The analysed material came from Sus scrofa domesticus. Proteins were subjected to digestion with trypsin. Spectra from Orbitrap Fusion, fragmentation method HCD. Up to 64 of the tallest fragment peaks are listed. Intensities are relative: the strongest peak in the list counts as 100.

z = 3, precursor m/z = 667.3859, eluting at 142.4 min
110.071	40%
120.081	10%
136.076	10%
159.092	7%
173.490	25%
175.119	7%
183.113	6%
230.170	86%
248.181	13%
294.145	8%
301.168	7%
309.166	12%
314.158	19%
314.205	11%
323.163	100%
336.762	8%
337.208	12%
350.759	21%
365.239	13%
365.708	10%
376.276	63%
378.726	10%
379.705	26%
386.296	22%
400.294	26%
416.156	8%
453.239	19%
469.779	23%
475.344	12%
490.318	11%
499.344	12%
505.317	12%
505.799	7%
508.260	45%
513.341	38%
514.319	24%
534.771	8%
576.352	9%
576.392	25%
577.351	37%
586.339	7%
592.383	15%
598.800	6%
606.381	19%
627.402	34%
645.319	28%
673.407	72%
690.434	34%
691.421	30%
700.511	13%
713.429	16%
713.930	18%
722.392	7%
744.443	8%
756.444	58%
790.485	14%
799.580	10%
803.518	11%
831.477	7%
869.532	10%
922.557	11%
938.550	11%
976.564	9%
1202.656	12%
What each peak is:
376.276: y1 +K(tmt)
505.317: y2 +E
576.352: y3 +A
673.407: y4 +P
337.208: y4^2
744.443: y5 +A
831.477: y6 +S
514.319: b3 +(tmt)-GNL
627.402: b4 +L
756.444: b5 +E
869.532: b6 +L
938.550: b7-H2O
230.170: tag ion
Peptide matches:
1) (tmt)-GNLLELSAAASAPAEK(tmt), probability 99%
Chemical formula: C82[13C]8H152N20[15N]2O28
Share of listed intensity explained: 31%
Cleavages seen: 10 of 15
Order taken from the database: G1-L3, S7-A10
Likely also present: (tmt)-LK(tmt)VPEWVDTVK(tmt) (3+, m/z 667.75): y2 475.344, y3 576.392, y4 691.421, b2 700.511, y5 790.485, b3 799.580, y6 976.564, y8 1202.656